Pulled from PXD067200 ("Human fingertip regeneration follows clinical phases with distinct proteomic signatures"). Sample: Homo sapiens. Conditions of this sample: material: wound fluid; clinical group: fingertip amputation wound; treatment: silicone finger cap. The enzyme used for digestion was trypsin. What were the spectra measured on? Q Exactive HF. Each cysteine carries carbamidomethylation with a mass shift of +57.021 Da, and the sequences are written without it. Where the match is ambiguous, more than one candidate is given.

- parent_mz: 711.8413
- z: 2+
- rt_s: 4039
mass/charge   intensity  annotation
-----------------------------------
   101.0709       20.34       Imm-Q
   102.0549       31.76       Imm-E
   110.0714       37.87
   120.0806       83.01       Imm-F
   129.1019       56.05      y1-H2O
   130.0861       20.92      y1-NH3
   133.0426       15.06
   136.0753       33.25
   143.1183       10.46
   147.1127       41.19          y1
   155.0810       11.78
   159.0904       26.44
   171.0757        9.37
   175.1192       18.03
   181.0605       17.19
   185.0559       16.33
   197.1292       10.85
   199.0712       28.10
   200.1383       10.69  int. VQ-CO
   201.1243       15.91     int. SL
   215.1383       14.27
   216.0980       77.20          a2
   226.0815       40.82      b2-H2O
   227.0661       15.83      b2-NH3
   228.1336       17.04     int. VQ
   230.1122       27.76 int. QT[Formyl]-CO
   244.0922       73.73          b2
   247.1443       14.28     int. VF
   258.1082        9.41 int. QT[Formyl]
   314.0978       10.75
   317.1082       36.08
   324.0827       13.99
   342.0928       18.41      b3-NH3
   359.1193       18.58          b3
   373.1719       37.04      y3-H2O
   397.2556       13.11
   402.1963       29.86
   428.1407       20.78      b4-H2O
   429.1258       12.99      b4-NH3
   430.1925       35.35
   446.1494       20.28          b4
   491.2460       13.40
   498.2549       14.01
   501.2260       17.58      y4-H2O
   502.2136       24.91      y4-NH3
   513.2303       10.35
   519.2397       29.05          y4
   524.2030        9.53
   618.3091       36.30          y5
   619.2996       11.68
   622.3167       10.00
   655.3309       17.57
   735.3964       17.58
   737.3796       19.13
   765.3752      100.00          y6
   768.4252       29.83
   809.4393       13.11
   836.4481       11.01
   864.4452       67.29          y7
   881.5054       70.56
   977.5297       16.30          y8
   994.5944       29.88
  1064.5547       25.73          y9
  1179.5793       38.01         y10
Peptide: NEDSLVFVQT[Formyl]DK
Conf.: fairly high, 85%
Could also be: none in contention
PTMs: formylation on T10
Calculated mass: 1421.6674 Da
Error: +0.4 ppm
Backbone bonds with an ion: 8 of 11
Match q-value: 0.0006
Species: Homo sapiens